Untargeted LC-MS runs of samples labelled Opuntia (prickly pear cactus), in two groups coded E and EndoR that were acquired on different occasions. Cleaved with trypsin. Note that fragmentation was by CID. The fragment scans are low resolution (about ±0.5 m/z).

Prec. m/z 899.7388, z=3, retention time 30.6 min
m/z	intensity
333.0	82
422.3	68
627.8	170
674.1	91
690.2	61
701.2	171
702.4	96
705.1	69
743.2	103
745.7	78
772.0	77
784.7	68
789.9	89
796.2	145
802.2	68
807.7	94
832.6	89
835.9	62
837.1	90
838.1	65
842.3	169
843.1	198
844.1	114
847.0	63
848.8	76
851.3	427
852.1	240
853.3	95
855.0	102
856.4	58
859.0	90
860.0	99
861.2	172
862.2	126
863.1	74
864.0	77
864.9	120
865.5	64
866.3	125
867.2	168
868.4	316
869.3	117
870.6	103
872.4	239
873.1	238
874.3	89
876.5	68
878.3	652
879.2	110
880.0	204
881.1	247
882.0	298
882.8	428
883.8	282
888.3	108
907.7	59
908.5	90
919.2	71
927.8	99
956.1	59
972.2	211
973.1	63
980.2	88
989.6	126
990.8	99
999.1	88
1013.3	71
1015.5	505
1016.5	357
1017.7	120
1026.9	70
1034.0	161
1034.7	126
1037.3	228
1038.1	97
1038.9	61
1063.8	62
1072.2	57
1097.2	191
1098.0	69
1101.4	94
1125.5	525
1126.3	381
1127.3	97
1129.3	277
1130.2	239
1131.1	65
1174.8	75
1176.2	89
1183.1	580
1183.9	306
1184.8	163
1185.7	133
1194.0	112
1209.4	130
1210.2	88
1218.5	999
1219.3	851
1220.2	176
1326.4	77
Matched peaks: 843.1 = y8, 422.3 = y8^2+, 627.8 = y12^2+, 743.2 = y15^2+, 807.7 = y16^2+, 851.3 = y17^2+, 907.7 = y18^2+, 972.2 = y19^2+, 1015.5 = y20^2+, 1125.5 = y22^2+, 1183.1 = y23^2+, 1218.5 = y24^2+, 333.0 = b3, 927.8 = b18^2+, 844.1 = y8 M+1
ID: NM(+15.99)ADGYSQISESGSPDKAPASEQPSK, probability 99%
Mods: oxidation on M2; Theoretical neutral mass: 2696.1872 Da; Precursor mass error: +2.7 ppm; Cleavages seen: 11 of 25; Neutral mass: 2696.195 Da; Stretches of unproven order: N1-M2, G5-Y6, S12-S14, P15-A18, P19-K26